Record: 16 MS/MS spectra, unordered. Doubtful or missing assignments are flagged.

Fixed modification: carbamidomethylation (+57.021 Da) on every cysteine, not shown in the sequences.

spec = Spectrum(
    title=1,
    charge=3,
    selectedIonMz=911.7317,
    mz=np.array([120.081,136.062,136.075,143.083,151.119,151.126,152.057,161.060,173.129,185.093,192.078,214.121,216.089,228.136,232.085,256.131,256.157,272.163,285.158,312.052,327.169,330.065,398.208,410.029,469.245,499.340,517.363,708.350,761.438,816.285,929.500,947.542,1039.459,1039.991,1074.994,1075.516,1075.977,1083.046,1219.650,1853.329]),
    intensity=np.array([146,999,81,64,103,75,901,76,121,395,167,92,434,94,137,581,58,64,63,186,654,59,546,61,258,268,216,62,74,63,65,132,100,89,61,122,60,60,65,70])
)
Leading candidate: not identified

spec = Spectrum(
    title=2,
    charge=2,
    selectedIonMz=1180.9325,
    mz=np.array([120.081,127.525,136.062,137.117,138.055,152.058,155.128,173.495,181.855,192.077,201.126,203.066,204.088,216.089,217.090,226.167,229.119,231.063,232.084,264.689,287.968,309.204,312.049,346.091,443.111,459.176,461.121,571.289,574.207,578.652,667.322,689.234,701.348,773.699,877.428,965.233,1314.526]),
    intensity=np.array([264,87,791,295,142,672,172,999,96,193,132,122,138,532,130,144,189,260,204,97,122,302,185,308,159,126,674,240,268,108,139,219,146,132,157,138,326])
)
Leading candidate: not identified

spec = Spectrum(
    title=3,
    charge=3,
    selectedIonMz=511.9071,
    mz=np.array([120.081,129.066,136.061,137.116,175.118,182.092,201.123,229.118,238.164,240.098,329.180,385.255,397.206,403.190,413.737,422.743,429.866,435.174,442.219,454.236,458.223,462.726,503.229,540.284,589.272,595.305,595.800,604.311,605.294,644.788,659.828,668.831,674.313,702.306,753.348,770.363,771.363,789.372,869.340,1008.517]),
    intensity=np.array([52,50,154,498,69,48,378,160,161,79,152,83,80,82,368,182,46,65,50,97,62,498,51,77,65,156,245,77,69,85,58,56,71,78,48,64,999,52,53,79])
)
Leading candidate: VEQATK(+8)PS(ph)FESGR(+10) (confidence 99%)
Modified residues: a heavy SILAC label on K6, phosphorylation on S8 and a heavy SILAC label on R13
Organism: Homo sapiens
Fragment assignments:
120.08 imm. F
201.12 a2+
229.12 b2+
238.16 internal-TK(+8)
329.18 y3+
435.17 y7++
454.24 y8-H3PO4++
458.22 y4+
503.23 y8++
540.28 y10-H3PO4++
589.27 y10++
604.31 y11-H3PO4++
605.29 y5+
644.79 y11-NH3++
668.83 y12-H3PO4++
674.31 y6-H3PO4+
771.36 y7-H3PO4+
869.34 y7+
1008.52 y9-H3PO4+

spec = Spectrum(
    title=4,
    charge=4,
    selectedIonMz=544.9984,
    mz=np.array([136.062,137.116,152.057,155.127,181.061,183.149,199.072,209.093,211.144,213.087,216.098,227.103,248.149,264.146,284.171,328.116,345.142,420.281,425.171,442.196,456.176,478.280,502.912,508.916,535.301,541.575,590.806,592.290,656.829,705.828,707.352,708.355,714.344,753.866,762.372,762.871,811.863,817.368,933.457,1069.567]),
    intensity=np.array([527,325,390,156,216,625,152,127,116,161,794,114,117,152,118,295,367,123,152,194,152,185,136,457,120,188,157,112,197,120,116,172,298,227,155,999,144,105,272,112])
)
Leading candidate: SQEPIPDDQK(+8)VS(ph)DDDK(+8)EK(+8) (confidence 99%)
Modified residues: a heavy SILAC label on K10, phosphorylation on S12, a heavy SILAC label on K16 and a heavy SILAC label on K18
Organism: Homo sapiens
Fragment assignments:
137.12 y1-H2O+
155.13 y1+
183.15 internal-PI-CO
199.07 b2-NH3+
209.09 internal-EP-H2O
211.14 internal-PI
213.09 internal-PD
216.10 b2+
227.10 internal-EP
284.17 y2+
328.12 b3-NH3+
345.14 b3+
420.28 y3+
425.17 b4-NH3+
442.20 b4+
456.18 internal-PDDQ
535.30 y4+
541.58 y13+++
592.29 internal-PDDQK(+8)
656.83 y11-H3PO4++
705.83 y11++
714.34 y12-H3PO4++
762.87 y13-H3PO4++
811.86 y13++
933.46 y8-H3PO4+
1069.57 y9-H3PO4+

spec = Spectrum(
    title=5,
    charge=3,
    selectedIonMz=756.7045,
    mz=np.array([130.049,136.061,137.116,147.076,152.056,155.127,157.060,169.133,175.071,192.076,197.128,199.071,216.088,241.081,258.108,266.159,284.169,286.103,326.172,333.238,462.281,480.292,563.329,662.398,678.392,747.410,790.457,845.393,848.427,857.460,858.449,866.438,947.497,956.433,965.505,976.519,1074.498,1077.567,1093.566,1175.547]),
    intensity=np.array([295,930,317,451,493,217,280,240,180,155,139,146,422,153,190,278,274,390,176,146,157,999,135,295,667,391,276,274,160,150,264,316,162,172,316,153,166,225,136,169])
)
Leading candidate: SSEPVK(+8)ETVQTTQS(ph)PTPVEK(+8) (confidence 90%) / SSEPVK(+8)ETVQTTQSPT(ph)PVEK(+8) (confidence 10%)
Modified residues: a heavy SILAC label on K6, phosphorylation on S14 and a heavy SILAC label on K20
Organism: Homo sapiens
Fragment assignments, taking the likeliest candidate:
137.12 y1-H2O+
147.08 a2+
155.13 y1+
157.06 b2-H2O+
169.13 internal-PV-CO
175.07 b2+
197.13 internal-PV
266.16 y2-H2O+
284.17 y2+
286.10 b3-H2O+
326.17 internal-EPV
333.24 internal-PVK(+8)
462.28 y4-H2O+
480.29 y4+
563.33 y5-H2O+
662.40 internal-PVK(+8)ETV
678.39 y6+
747.41 y7-H3PO4+
845.39 y7+
848.43 b8-H2O+
866.44 b8+
947.50 b9-H2O+
956.43 y8-NH3+
965.51 b9+
976.52 y9-H3PO4+
1074.50 y9+
1077.57 y10-H3PO4+
1093.57 b10+
1175.55 y10+

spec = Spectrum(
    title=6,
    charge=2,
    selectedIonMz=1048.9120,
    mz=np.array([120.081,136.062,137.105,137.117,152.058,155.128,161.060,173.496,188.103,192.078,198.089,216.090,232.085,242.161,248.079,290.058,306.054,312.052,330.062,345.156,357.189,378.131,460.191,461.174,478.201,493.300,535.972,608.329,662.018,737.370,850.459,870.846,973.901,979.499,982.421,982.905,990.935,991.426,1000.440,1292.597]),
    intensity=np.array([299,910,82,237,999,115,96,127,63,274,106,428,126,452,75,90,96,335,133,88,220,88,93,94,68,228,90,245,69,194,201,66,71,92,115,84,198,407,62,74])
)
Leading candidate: QSFDDNDS(ph)EELEDK(+8)DSK(+8) (confidence 98%)
Modified residues: phosphorylation on S8, a heavy SILAC label on K14 and a heavy SILAC label on K17
Organism: Homo sapiens
Fragment assignments:
120.08 imm. F
137.12 y1-H2O+
155.13 y1+
188.10 a2+
198.09 b2-H2O+
242.16 y2+
345.16 b3-H2O+
357.19 y3+
378.13 internal-FDD
460.19 b4-H2O+
461.17 b4-NH3+
478.20 b4+
493.30 y4+
608.33 y5+
737.37 y6+
850.46 y7+
979.50 y8+
1292.60 y11-H3PO4+

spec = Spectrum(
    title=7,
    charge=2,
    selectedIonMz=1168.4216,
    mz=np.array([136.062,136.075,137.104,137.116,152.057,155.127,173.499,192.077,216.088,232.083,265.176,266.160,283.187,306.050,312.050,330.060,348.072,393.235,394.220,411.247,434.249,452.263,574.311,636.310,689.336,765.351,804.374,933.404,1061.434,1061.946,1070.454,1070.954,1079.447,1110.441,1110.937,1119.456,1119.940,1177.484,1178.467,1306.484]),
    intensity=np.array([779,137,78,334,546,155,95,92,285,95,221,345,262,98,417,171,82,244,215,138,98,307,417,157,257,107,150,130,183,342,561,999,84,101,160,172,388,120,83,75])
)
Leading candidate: K(+8)SLDS(ph)DES(ph)EDEEDDYQQK(+8) (confidence 80%) / K(+8)S(ph)LDSDES(ph)EDEEDDYQQK(+8) (confidence 15%)
Organism: Homo sapiens
Fragment assignments, taking the likeliest candidate:
136.08 imm. Y
137.12 y1-H2O+
155.13 y1+
265.18 y2-H2O+
266.16 y2-NH3+
283.19 y2+
393.24 y3-H2O+
394.22 y3-NH3+
411.25 y3+
434.25 b4-H2O+
452.26 b4+
574.31 y4+
636.31 b6-H3PO4+
689.34 y5+
765.35 b7-H3PO4+
804.37 y6+
933.40 y7+
1119.46 precursor-H3PO4++
1119.94 precursor-H3PO4++ M+1
1177.48 y9+

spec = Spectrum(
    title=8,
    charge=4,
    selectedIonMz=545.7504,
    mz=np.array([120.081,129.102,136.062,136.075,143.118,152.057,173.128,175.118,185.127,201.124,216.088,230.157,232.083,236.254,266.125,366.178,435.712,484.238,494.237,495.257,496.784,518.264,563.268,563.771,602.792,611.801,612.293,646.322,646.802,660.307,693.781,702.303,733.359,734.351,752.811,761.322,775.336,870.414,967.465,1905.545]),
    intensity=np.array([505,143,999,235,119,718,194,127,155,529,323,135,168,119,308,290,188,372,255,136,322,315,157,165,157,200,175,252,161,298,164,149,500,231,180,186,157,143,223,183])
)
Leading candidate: DLHQPSLS(ph)PASPHSQGFER(+10) (confidence 70%) / DLHQPS(ph)LSPASPHSQGFER(+10) (confidence 25%)
Organism: Homo sapiens
Fragment assignments, taking the likeliest candidate:
120.08 imm. F
185.13 y1+
201.12 a2+
266.13 internal-HQ
366.18 b3+
435.71 y7++
484.24 y8++
494.24 b4+
518.26 y4+
563.27 y10++
563.77 y10++ M+1
602.79 y11-H2O++
611.80 y11++
612.29 y11++ M+1
646.32 y5+
646.80 b12-H2O++
660.31 b6-H2O+
733.36 y6+
734.35 y6+ M+1
870.41 y7+
967.47 y8+

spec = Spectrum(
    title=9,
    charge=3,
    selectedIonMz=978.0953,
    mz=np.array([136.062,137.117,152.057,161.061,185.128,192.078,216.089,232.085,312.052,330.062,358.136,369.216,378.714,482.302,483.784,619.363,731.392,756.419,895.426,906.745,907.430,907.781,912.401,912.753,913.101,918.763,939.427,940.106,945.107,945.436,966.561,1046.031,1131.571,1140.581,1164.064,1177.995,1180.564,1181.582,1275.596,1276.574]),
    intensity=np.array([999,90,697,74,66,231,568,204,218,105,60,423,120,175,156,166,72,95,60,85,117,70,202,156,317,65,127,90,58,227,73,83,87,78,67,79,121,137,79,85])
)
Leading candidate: unidentified

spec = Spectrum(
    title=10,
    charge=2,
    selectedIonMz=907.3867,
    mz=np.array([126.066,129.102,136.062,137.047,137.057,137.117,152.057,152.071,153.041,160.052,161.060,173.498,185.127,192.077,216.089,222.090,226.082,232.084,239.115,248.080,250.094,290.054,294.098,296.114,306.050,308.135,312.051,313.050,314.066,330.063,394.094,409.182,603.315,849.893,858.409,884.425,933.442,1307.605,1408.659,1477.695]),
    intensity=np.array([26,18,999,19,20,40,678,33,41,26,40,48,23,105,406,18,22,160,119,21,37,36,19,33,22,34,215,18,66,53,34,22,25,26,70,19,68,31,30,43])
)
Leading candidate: none found

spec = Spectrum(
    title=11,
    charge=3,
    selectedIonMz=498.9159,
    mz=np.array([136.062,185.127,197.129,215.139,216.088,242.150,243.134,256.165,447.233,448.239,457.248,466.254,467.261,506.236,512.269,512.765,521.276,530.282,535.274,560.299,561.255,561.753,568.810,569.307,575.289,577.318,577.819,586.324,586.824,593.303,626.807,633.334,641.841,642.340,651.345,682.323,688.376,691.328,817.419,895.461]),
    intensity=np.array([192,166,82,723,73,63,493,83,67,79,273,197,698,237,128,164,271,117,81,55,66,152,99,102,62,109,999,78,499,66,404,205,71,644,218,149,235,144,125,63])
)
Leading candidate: LELQGPR(+10)GS(ph)PNAR(+10) (confidence 99%)
Modified residues: a heavy SILAC label on R7, phosphorylation on S9 and a heavy SILAC label on R13
Organism: Homo sapiens
Fragment assignments:
185.13 y1+
215.14 a2+
242.15 internal-LQ
243.13 b2+
256.17 y2+
457.25 y9-H3PO4++
466.25 precursor-H3PO4+++
467.26 y4+
506.24 y9++
521.28 y10-H3PO4++
561.26 y10-H2O++
561.75 y10-NH3++
577.82 y11-H3PO4++
593.30 y6-H3PO4+
626.81 y11++
642.34 y12-H3PO4++
682.32 y12-H2O++
691.33 y12++

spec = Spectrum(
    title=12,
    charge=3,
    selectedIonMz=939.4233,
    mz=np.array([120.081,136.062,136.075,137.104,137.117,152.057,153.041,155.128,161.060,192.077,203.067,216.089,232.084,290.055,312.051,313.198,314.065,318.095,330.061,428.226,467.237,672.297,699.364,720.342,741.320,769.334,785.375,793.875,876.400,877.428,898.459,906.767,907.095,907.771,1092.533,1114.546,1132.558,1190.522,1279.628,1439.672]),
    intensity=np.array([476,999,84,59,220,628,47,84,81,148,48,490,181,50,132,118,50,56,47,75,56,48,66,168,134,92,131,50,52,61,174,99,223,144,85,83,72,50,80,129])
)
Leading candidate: K(+8)SQDFGNLFSFPSYSQK(+8)S(ph)EDDSAK(+8) (confidence 95%)
Modified residues: a heavy SILAC label on K1, a heavy SILAC label on K17, phosphorylation on S18 and a heavy SILAC label on K24
Organism: Homo sapiens
Fragment assignments:
120.08 imm. F
136.08 imm. Y
137.12 y1-H2O+
155.13 y1+
313.20 y3+
318.10 internal-DDS
428.23 y4+
467.24 b4+
672.30 y6+
699.36 internal-PSYSQK(+8)
720.34 y13-H3PO4++
741.32 y7-H3PO4+
769.33 y13++
785.38 b7+
793.88 y14-H3PO4++
877.43 y8-H3PO4+
898.46 b8+
906.77 precursor-H3PO4+++
907.10 precursor-H3PO4+++ M+1
1092.53 y10-H3PO4+
1114.55 b10-H2O+
1132.56 b10+
1279.63 b11+
1439.67 y13-H3PO4+

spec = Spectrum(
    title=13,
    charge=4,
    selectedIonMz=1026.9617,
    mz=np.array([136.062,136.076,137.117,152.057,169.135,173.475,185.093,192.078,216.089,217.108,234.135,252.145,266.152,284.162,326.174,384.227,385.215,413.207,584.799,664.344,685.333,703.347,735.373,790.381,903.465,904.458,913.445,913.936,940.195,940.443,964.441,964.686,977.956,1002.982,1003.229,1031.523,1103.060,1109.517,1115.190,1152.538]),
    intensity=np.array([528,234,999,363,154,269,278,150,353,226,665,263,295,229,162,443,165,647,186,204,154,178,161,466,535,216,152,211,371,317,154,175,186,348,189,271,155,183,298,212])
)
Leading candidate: unassigned

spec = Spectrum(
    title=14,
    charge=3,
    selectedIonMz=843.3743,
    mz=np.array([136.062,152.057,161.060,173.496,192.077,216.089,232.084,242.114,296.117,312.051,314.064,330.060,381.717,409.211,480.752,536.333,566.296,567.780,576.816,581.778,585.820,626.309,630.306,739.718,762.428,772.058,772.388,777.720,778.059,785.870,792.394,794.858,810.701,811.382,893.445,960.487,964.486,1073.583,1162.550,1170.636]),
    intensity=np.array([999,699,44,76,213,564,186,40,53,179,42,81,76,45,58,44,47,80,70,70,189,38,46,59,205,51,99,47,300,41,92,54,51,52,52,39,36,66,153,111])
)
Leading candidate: unidentified

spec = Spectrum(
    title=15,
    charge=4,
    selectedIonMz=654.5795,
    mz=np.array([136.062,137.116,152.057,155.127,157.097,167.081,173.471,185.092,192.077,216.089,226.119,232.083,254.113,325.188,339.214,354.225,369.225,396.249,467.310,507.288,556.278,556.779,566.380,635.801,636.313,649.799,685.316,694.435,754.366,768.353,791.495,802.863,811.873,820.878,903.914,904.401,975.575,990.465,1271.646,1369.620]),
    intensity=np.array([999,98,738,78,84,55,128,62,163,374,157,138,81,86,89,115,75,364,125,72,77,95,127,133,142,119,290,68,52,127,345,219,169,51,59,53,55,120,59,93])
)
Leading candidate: not identified

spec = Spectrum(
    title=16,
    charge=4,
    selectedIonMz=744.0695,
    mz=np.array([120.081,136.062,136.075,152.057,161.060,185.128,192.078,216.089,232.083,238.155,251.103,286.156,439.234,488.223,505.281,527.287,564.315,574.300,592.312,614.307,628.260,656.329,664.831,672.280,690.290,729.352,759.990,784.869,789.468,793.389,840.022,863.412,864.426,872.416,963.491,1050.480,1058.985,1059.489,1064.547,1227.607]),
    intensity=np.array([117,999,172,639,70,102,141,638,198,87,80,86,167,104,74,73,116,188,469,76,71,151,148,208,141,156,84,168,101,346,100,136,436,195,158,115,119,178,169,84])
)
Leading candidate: R(+10)APSTS(ph)PS(ph)FEGTQETYTVAHEENVR(+10) (confidence 40%) / R(+10)APS(ph)TSPS(ph)FEGTQETYTVAHEENVR(+10) (confidence 25%) / R(+10)APSTS(ph)PSFEGT(ph)QETYTVAHEENVR(+10) (confidence 10%) / R(+10)APS(ph)TSPSFEGT(ph)QETYTVAHEENVR(+10) (confidence 10%) / none of these (confidence 15%)
Organism: Homo sapiens
Fragment assignments, taking the likeliest candidate:
120.08 imm. F
136.08 imm. Y
185.13 y1+
238.16 b2+
505.28 b5-H2O+
527.29 y4+
592.31 b6-H3PO4+
614.31 y10++
656.33 y5+
664.83 y11++
672.28 b6-H2O+
690.29 b6+
729.35 y12++
784.87 y13-NH3++
793.39 y6+
863.41 y15-H2O++
864.43 y7+
872.42 y15++
963.49 y8+
1064.55 y9+
1227.61 y10+

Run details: The biological source of the sample is Homo sapiens. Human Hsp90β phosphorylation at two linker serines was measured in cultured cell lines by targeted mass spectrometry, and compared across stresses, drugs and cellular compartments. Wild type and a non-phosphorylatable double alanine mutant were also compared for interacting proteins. Measured on Orbitrap Fusion.